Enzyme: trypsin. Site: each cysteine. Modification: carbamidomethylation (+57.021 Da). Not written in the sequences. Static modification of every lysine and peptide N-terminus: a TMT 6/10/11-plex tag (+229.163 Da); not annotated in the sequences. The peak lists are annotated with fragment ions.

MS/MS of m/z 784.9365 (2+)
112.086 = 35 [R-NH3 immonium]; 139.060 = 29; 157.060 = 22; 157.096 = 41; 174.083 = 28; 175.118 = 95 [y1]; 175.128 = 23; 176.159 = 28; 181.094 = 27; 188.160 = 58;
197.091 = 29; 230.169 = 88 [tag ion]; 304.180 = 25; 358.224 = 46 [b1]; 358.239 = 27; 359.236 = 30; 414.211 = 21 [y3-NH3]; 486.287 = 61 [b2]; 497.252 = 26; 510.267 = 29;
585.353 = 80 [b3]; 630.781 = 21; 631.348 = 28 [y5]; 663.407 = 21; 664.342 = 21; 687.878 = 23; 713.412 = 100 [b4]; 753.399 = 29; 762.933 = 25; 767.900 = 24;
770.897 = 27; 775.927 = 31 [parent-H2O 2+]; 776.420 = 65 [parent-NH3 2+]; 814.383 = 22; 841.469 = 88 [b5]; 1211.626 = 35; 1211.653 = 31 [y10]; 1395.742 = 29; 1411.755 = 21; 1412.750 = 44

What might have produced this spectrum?
- QQVQQPSLQQR: 0.99

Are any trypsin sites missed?
There are none.